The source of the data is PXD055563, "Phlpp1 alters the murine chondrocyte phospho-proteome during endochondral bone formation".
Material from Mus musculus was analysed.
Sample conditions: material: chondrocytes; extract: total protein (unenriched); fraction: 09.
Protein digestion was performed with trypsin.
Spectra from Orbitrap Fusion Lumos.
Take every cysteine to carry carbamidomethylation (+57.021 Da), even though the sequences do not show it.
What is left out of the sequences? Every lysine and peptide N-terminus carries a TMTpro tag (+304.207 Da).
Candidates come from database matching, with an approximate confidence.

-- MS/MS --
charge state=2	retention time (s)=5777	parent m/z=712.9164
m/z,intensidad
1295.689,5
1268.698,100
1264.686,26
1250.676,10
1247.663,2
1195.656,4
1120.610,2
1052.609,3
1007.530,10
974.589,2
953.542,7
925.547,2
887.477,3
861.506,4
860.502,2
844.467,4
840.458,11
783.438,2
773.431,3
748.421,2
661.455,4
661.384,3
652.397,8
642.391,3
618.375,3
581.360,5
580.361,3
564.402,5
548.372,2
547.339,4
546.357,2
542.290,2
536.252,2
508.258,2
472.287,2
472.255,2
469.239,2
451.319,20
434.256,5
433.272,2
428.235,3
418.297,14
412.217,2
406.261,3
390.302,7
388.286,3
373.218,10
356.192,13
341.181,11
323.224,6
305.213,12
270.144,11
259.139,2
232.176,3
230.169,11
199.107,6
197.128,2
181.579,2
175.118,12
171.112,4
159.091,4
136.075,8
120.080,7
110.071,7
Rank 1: LYAMGLVPTR
How sure: 99%
Other candidates: none
PTMs: only the fixed ones; Calculated monoisotopic mass: 1423.8182 Da; Backbone bonds with an ion: 8 of 9; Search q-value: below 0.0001; Taxon: Mus musculus; Observed mass: 1423.818 Da
Peak identities: 418.297 b1, 356.192 y3-NH3, 175.118 y1, 305.213 cleaved tag, 840.458 b5, 373.218 y3, 1007.530 y9, 136.075 Imm-Y, 652.397 b3, 390.302 a1, 953.542 b6, 581.360 b2, 844.467 y8, 1052.609 b7, 642.391 y6, 773.431 y7, 783.438 b4, 259.139 y2-NH3, 925.547 a6, 472.287 y4